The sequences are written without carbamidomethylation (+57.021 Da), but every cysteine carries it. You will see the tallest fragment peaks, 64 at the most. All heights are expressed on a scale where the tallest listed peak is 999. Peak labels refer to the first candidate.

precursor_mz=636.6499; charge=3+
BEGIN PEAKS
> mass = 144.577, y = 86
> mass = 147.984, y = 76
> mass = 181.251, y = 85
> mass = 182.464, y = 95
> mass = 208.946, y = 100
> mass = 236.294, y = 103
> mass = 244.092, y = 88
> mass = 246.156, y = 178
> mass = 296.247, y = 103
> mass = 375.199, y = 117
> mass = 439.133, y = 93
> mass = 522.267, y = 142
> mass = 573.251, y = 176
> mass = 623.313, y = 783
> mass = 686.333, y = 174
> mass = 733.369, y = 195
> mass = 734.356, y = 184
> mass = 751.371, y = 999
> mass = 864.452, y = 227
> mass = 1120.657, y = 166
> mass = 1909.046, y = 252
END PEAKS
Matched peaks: 246.156 y2 | 375.199 y3 | 522.267 y4 | 623.313 y5 | 751.371 y6 | 864.452 y7 | 573.251 b5 | 686.333 b6 | 733.369 y6-H2O | 244.092 internal DQ
Leading candidate: LSDQEIEQTLQTFEAR - 99%
Calculated mass: 1906.9272 Da
Bonds covered: 8 of 15
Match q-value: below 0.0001

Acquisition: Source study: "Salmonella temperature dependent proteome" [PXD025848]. The sample material stems from Salmonella enterica subsp. enterica serovar Typhimurium str. 14028S. Late-log cells lysed in 9.3 M urea; DTT reduction, iodoacetamide alkylation, LysC/trypsin digestion; nano-LC on PepMap C18 (50 cm, 180 min gradient) with Q Exactive Plus, data-dependent MS/MS, label-free quantification. Sample details: strain: 14028s (NCTC 12023); genotype: wild type; material: whole cell lysate; treatment: growth temperature 20 °C; medium: LB medium. The digestion used trypsin.